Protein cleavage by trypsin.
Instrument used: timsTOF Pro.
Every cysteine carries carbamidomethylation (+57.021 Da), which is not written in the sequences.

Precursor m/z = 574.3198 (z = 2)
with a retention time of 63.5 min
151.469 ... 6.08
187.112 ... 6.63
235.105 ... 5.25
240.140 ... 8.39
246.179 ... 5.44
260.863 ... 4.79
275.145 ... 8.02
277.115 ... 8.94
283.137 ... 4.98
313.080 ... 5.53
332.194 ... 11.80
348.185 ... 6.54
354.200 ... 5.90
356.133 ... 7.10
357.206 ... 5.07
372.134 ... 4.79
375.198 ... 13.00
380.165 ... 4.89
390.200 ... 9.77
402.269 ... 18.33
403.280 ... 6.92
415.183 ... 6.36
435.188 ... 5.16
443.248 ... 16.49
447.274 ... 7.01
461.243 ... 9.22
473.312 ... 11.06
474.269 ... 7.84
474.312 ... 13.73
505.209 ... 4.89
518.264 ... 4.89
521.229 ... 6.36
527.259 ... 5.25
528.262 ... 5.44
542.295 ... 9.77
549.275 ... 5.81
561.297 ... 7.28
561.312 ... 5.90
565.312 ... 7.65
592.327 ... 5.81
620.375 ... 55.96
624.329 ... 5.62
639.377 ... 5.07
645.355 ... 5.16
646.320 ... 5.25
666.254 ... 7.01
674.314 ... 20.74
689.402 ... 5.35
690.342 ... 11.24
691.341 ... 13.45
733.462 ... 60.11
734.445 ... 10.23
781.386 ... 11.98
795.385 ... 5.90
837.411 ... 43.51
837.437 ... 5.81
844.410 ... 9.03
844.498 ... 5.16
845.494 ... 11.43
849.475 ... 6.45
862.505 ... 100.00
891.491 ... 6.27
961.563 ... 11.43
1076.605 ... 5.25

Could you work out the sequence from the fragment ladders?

The precursor is at m/z 574.3198, its charge is 2+, and its neutral mass is 1146.625 Da.

Starting from water plus a proton (19.018), the y series reads from the C-terminus:
y2 246.179: +227.161 = a gap, perhaps K + V
y? 402.269: +156.090 = a gap, perhaps R, or G + V
y? 473.312: +71.043 = A
y? 620.375: +147.063 = F
y? 733.462: +113.087 = L/I
y? 862.505: +129.043 = E
y? 961.563: +99.058 = V
y? 1076.605: +115.042 = D
Difference between MH+ and the last y ion: 71.03 = A

The b series is read from the N-terminus and starts from a proton (1.007):
b? 415.183: +414.176 = a gap, left open
b? 528.262: +113.079 = L/I

Result: ADVELFA<156.090><227.161>, incomplete where a mass is shown. Mass does not tell L from I, so L stands for either.

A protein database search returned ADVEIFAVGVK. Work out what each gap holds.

The gap of 156.090 is VG, calculated 156.090.
The gap of 227.161 is VK, calculated 227.163.
Total: 1146.628 Da calculated, 1146.625 Da from the precursor.

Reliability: confident
Ion assignments: 246.179 (y2) | 390.200 (internal EIF) | 402.269 (y4) | 415.183 (b4) | 473.312 (y5) | 528.262 (b5) | 565.312 (precursor-H2O^2) | 620.375 (y6) | 733.462 (y7) | 844.498 (y8-H2O) | 862.505 (y8) | 961.563 (y9) | 1076.605 (y10)